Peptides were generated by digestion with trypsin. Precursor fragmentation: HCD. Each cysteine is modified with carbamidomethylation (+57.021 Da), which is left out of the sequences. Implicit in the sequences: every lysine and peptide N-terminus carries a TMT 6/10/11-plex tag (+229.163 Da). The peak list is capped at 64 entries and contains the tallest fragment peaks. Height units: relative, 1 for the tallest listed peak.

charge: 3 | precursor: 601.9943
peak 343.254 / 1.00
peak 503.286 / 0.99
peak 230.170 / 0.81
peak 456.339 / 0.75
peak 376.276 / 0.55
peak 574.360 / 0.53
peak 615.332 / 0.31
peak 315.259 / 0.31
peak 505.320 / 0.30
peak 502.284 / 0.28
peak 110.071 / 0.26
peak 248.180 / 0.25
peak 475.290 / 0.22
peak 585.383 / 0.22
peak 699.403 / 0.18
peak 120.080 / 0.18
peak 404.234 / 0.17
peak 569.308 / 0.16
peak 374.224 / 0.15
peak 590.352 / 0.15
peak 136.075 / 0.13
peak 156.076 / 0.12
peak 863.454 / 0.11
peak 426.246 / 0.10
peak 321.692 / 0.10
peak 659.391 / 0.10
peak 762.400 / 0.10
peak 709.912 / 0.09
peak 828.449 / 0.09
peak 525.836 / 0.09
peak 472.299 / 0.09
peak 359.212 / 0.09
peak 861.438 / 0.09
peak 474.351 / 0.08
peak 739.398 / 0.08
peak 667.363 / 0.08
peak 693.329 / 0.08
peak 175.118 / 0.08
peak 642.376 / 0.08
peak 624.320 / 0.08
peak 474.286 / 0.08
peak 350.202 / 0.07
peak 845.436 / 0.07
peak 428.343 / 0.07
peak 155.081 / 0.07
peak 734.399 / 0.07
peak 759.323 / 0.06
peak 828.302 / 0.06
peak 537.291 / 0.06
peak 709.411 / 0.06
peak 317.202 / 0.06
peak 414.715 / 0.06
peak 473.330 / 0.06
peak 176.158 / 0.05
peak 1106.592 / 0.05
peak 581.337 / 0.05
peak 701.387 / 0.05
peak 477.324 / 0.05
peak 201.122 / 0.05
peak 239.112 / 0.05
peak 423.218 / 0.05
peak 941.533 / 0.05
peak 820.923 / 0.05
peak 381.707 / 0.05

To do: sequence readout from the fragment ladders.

At charge 3+, a precursor m/z of 601.9943 gives a neutral mass of 1802.961 Da.

y ions in order from the C-terminus, measured from water plus a proton (19.018):
y1 376.276: +357.258 = K(+229.16)
y2 505.320: +129.044 = E
y3 642.376: +137.056 = H
y4 699.403: +57.027 = G
y5 828.449: +129.046 = E
y6 941.533: +113.084 = L/I
The gap from the last y ion to the whole peptide (MH+) is 862.44, which corresponds to residues not identified by this step

We read the b series from the N-terminus, starting from a proton (1.007):
b1 317.202: +316.195 = S with the terminal +229.16
b2 404.234: +87.032 = S
b4 615.332: +211.098 = possibly N + P
b5 762.400: +147.068 = F
b6 863.454: +101.054 = T

Partial sequence: SS(211.098 Da)FTLEGHEK. Mass does not tell L from I, so L stands for either.

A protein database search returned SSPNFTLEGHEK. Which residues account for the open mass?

Gap 211.098 -> PN (211.096)
Whole peptide: calculated 1802.957 Da, measured 1802.961.

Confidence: high
Peaks accounted for:
m/z 110.07: immonium H
m/z 120.08: immonium F
m/z 230.17: whole tag
m/z 317.20: b1
m/z 321.69: y3^2
m/z 350.20: y4^2
m/z 376.28: y1
m/z 404.23: b2
m/z 505.32: y2
m/z 615.33: b4
m/z 642.38: y3
m/z 699.40: y4
m/z 762.40: b5
m/z 828.45: y5
m/z 845.44: b6-H2O
m/z 863.45: b6
m/z 941.53: y6